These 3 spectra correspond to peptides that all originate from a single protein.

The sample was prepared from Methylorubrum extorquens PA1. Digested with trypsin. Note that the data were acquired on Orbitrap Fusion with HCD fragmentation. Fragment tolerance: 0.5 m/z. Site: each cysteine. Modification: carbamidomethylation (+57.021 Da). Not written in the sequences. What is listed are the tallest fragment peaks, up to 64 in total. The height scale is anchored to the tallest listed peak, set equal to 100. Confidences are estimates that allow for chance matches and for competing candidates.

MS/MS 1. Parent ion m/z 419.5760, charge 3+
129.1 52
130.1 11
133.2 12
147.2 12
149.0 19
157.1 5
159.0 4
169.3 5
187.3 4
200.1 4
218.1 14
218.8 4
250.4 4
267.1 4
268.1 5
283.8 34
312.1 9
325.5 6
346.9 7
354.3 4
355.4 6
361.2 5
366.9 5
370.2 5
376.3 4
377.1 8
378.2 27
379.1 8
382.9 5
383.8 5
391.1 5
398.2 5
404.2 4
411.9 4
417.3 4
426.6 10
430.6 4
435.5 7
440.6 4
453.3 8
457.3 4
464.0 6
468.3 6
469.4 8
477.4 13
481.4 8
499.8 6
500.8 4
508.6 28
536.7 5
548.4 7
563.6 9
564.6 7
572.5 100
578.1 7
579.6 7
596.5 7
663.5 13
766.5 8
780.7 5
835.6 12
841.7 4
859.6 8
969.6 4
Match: LKRPVDAVCAK [99%]
Fragment ions:
129.1,y1-H2O
147.2,y1
218.1,y2
355.4,b6++
361.2,y3-NH3
378.2,y3
379.1,y3 isotope
391.1,b7++
477.4,y4 or b4-H2O
508.6,y9++
548.4,y5
563.6,y10-H2O++
572.5,y10++
663.5,y6
780.7,b7
859.6,y8

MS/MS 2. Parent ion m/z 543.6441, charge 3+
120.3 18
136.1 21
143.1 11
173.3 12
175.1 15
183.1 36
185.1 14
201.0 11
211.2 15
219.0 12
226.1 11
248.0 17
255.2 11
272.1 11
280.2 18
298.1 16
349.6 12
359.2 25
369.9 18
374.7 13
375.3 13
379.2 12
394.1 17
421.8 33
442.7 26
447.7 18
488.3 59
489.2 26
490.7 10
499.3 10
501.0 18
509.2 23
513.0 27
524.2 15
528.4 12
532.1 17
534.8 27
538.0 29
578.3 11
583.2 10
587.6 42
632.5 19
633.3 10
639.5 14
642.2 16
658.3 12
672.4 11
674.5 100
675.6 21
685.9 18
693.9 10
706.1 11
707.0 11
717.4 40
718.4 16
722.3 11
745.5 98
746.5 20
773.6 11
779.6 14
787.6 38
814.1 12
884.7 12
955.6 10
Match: SMAREGIPLSVISLR [99%]
Fragment ions:
175.1,y1
272.1,b3-H2O
375.3,y3
421.8,b8++
488.3,y4
489.2,y4 isotope
538.0,p-H2O+++
587.6,y5
632.5,b6
674.5,y6
675.6,y6 isotope
706.1,y13++
745.5,b7
746.5,b7 isotope
787.6,y7
884.7,y8
955.6,b9

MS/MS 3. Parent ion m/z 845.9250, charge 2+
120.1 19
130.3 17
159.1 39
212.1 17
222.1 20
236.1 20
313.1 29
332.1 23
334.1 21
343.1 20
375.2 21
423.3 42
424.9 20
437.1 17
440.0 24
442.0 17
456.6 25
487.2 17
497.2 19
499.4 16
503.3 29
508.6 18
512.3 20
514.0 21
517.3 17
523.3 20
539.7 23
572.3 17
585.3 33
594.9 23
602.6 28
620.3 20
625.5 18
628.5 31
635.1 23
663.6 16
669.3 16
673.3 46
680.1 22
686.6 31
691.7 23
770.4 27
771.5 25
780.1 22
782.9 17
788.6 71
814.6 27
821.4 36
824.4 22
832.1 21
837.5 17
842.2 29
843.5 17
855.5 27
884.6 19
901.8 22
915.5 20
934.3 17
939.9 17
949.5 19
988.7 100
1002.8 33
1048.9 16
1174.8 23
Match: SVDTNWSLDAVQSLR [99%]
Fragment ions:
159.1,imm. W
375.2,y3 or a4
499.4,b5-H2O
503.3,y4
517.3,b5
602.6,y5
673.3,y6
686.6,y12-H2O++ or b6-NH3
788.6,y7
884.6,y8-NH3
901.8,y8
988.7,y9
1174.8,y10

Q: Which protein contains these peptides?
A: Uncharacterized protein (KEC54_02110, A0A2N9AZ19).

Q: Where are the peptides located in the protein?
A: SVDTNWSLDAVQSLR (2-16), SMAREGIPLSVISLR (17-31), LKRPVDAVCAK (32-42).

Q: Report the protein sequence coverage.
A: 41 of 54 residues; coverage 76%.